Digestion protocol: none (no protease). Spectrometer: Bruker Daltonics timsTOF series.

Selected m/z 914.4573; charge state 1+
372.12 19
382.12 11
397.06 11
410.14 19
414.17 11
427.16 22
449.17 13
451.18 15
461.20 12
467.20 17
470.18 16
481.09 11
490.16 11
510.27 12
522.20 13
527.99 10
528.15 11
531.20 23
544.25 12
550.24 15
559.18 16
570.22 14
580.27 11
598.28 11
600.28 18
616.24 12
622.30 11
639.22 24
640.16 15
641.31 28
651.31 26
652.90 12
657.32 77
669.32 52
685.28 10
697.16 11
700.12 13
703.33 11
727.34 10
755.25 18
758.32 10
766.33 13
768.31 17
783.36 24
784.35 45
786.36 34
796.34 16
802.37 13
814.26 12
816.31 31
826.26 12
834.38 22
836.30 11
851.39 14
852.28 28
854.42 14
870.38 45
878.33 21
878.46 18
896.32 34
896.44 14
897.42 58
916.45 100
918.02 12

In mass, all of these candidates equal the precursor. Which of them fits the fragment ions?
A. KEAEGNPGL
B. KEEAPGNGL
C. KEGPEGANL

KEGPEGANL, candidate C.

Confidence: 99%
Fragment matches:
580.27,b6-H2O
598.28,b6
641.31,a7
651.31,b7-H2O
657.32,y7
669.32,b7
766.33,b8-NH3
783.36,b8
786.36,y8
896.44,precursor-H2O
897.42,precursor-NH3